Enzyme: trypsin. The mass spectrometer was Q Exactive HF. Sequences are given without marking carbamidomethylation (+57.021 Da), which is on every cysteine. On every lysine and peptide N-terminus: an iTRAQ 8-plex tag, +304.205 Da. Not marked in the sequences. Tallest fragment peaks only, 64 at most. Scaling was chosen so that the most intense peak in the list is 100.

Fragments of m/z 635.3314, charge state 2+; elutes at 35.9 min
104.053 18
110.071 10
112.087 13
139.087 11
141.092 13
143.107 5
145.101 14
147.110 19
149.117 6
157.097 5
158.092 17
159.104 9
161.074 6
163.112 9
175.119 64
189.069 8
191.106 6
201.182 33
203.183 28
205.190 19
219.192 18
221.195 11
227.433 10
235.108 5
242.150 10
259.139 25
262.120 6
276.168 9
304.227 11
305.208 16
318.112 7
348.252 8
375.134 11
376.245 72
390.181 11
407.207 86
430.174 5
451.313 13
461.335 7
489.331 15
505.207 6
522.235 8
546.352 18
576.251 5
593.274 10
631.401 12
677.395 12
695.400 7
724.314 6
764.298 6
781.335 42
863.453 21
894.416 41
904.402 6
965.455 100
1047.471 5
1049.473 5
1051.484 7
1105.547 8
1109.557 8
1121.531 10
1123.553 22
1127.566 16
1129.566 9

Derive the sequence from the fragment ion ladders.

The precursor ion at m/z 635.3314 carries charge 2+, so its neutral mass is 1268.648 Da.

Series: y; read from: C-terminus; start: water plus a proton (19.018):
y1 175.119: +156.101 = R
y2 276.168: +101.049 = T
y3 407.207: +131.039 = M
y4 522.235: +115.028 = D
y5 593.274: +71.039 = A
y6 724.314: +131.040 = M
y7 781.335: +57.021 = G
y8 894.416: +113.081 = L/I
Last y ion to whole peptide (MH+): 375.24 = A with the terminal +304.21

Here is the b series, read from the N-terminus and starting from a proton (1.007):
b1 376.245: +375.238 = A with the terminal +304.21
b2 489.331: +113.086 = L/I
b3 546.352: +57.021 = G
b4 677.395: +131.043 = M
b6 863.453: +186.058 = possibly A + D, or E + G (order not shown)
Last b -> MH+ - H2O (whole peptide): 388.19 = a stretch of undetermined residues

This spectrum was matched to AIGMADMTR, which has a computed mass of 1268.652 Da. The ladders do not distinguish L from I.

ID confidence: very strong, 99%
Assigned peaks:
m/z 175.12: y1
m/z 276.17: y2
m/z 407.21: y3
m/z 522.24: y4
m/z 593.27: y5
m/z 724.31: y6
m/z 781.34: y7
m/z 894.42: y8
m/z 376.25: b1
m/z 489.33: b2
m/z 546.35: b3
m/z 677.40: b4
m/z 863.45: b6
m/z 158.09: y1-NH3
m/z 259.14: y2-NH3
m/z 390.18: y3-NH3
m/z 505.21: y4-NH3
m/z 576.25: y5-NH3
m/z 764.30: y7-NH3
m/z 348.25: a1
m/z 461.34: a2
m/z 161.07: GM-CO internal
m/z 189.07: GM internal
m/z 318.11: MAD internal
m/z 375.13: GMAD internal
m/z 104.05: Imm-M
m/z 112.09: Imm-R-NH3